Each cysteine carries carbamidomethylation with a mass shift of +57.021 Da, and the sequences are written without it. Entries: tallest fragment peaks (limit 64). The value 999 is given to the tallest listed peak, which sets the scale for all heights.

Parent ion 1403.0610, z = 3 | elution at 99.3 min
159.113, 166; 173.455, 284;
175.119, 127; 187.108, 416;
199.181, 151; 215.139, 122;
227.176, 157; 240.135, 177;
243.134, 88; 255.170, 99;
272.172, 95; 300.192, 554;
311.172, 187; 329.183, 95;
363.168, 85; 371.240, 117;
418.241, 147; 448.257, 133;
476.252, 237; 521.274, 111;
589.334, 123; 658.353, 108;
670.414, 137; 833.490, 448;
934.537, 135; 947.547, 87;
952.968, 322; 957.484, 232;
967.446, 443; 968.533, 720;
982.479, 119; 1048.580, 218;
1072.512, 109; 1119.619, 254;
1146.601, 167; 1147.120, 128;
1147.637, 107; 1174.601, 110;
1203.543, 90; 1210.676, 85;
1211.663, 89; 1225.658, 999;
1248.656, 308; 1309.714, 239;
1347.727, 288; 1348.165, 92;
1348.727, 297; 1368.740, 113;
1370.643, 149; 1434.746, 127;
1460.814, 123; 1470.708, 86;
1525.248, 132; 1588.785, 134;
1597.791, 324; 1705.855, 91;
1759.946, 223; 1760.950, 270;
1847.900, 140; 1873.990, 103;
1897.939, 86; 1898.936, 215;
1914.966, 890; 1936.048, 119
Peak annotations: 418.241: y3, 952.968: y16^2, 1174.601: y20^2, 1348.165: y23^2, 1597.791: y28^2, 1897.939: y34^2, 187.108: b2, 300.192: b3, 1211.663: b12, 1588.785: y28-H2O^2, 1434.746: b28-NH3^2, 159.113: a2
Putative IDs:
- SVIITGNNTIPTSTIMSELTTKPGSVQNYNNLREDRDK, 60%
- another sequence or form, 40%

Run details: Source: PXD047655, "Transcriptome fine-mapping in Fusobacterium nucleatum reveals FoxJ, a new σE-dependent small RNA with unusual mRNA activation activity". The origin of the sample is Fusobacterium nucleatum subsp. nucleatum ATCC 23726. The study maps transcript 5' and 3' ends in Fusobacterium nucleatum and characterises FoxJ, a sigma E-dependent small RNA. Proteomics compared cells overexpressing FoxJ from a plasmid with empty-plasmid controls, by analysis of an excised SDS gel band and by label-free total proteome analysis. Conditions of this sample: strain: ATCC 23726; material: cells; genome: NZ_CP028109.1. The proteins underwent trypsin digestion. Setup: Orbitrap Fusion, HCD.